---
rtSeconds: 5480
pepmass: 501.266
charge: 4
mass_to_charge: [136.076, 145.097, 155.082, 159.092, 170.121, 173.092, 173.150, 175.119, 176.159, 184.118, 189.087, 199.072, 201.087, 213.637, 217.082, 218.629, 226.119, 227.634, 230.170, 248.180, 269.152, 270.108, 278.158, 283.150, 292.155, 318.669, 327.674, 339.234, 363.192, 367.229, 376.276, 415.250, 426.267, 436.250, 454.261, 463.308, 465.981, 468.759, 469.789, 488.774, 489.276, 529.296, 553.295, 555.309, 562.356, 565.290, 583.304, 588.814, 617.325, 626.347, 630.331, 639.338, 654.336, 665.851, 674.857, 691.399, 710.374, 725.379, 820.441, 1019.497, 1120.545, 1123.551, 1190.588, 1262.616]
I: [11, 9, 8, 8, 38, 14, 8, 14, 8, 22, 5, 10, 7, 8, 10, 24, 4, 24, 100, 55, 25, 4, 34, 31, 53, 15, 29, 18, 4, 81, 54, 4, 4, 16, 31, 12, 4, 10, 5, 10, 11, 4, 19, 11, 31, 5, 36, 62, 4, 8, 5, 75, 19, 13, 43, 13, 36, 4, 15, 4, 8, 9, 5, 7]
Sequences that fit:
1) (+229.16)-HSEAATAQ(+0.98)REEWK(+229.16) [90%]
PTMs: a TMT 6/10/11-plex tag on the N-terminus, deamidation on Q8 and a TMT 6/10/11-plex tag on K13
Chemical formula: C81[13C]8H138N22[15N]2O28
Theoretical neutral mass: 2001.0321 Da
Share of listed intensity explained: 78%
Source protein: Heterogeneous nuclear ribonucleoprotein D0 (HNRNPD, Q14103)
Species: Homo sapiens
Measured neutral mass: 2001.035 Da
Peak assignments: 145.097 (internal-AT-CO) | 155.082 (internal-AT-H2O) | 159.092 (W immonium) | 173.092 (internal-AT) | 184.118 (b1^2) | 189.087 (internal-SE-CO) | 199.072 (internal-SE-H2O) | 201.087 (internal-EA) | 217.082 (internal-SE) | 218.629 (b2-H2O^2) | 227.634 (b2^2) | 230.170 (intact tag) | 283.150 (b3-H2O^2) | 292.155 (b3^2) | 318.669 (b4-H2O^2) | 327.674 (b4^2) | 339.234 (a1) | 363.192 (b5^2) | 367.229 (b1) | 376.276 (y1) | 426.267 (a2) | 436.250 (b2-H2O) | 454.261 (b2) | 488.774 (y5^2) | 489.276 (y5^2 iso1) | 553.295 (y6^2) | 555.309 (a3) | 562.356 (y2) | 565.290 (b3-H2O) | 583.304 (b3) | 588.814 (y7^2) | 626.347 (a4) | 630.331 (y8-H2O^2) | 639.338 (y8^2) | 654.336 (b4) | 665.851 (y9-H2O^2) | 674.857 (y9^2) | 691.399 (y3) | 710.374 (y10^2) | 725.379 (b5) | 820.441 (y4)

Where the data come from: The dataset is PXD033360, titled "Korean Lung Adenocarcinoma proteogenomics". The sample is from Homo sapiens. The sample: material: lung tissue; clinical group: never-smoker lung adenocarcinoma without EGFR or ALK alteration; extract: tryptic peptides, high-pH reversed-phase fraction, global proteome; fraction: 17. The protease here was trypsin. Fragmentation: HCD; instrument: Q Exactive.